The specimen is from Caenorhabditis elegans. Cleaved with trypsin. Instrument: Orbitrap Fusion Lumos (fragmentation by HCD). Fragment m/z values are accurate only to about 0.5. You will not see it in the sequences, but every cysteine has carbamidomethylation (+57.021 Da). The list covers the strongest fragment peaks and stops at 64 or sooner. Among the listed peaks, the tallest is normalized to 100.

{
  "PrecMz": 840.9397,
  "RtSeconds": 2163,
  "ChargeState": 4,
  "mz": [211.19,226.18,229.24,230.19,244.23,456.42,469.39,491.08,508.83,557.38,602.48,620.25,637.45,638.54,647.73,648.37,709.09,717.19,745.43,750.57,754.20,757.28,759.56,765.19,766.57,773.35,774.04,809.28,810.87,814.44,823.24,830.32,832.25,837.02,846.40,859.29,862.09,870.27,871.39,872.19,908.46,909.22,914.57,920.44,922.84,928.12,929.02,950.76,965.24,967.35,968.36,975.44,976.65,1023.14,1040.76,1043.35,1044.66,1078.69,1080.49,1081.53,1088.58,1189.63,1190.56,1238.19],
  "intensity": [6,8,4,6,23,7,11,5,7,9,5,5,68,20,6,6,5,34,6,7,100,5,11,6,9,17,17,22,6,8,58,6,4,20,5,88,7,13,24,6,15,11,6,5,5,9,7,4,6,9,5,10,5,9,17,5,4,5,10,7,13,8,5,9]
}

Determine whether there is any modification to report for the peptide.
No, nothing to report.

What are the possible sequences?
{"KINFVEDEITKDLVPIPDYDEHIPAPQPK": "99%"}

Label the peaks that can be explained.
y2-H2O at 226.18, y2 at 244.23, y4 at 469.39, y9^2+ at 508.83, b5 at 602.48, y6 at 637.45, y6 isotope at 638.54, b12^2+ at 717.19, y7 at 750.57, y13^2+ at 754.20, b13^2+ at 773.35, b14^2+ at 823.24, b7 at 846.40, y15^2+ at 859.29, b15^2+ or b22^3+ at 871.39, y16^2+ at 908.46, b16^2+ at 928.12, b8 at 975.44, y27^3+ at 1040.76, b9 at 1088.58, b10 at 1189.63, b10 isotope at 1190.56